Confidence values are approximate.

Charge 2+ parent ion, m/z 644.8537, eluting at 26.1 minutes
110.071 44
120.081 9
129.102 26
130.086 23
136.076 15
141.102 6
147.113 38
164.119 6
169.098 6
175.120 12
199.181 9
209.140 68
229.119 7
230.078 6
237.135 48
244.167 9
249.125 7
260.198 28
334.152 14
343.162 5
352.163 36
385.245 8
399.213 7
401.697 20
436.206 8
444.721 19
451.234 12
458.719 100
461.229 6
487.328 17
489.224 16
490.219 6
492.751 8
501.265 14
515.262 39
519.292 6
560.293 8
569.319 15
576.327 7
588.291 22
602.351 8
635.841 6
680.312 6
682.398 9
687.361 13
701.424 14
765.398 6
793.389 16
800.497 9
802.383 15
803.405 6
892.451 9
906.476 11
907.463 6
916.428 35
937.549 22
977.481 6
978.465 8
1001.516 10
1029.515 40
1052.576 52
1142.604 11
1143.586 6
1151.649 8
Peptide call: HVDHVVDNLIK
How sure: confident
PTMs: none
Calculated monoisotopic mass: 1287.6935 Da
Mass error: -0.5 ppm
Matched intensity: 75%
Source protein: DNA topoisomerase 2 (Top2, P15348)
Measured neutral mass: 1287.693 Da
Order not fixed by the main ion series: none
Ion assignments: 458.719 (b8^2+), 209.140 (a2), 1052.576 (y9), 237.135 (b2), 110.071 (immonium H), 1029.515 (b9), 515.262 (b9^2+), 147.113 (y1), 352.163 (b3), 916.428 (b8), 260.198 (y2), 129.102 (y1-18), 130.086 (y1-17), 937.549 (y8), 588.291 (b5), 401.697 (b7^2+), 487.328 (y4), 489.224 (b4), 802.383 (b7), 334.152 (b3-18), 701.424 (y6), 687.361 (b6), 451.234 (internal VDHV), 1142.604 (b10), 1001.516 (a9), 800.497 (y7), 1151.649 (y10), 560.293 (a5), 602.351 (y5), 576.327 (y10^2+), 230.078 (internal DN), 461.229 (a4), 343.162 (internal DNL)

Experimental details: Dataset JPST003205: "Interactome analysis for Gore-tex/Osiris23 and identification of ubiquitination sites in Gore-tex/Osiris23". The sample derives from Drosophila melanogaster. Conditions of this sample: strain: Schneider 2 (S2) cells; material: cultured cells; medium: Sf-900II serum-free medium. Digested with trypsin.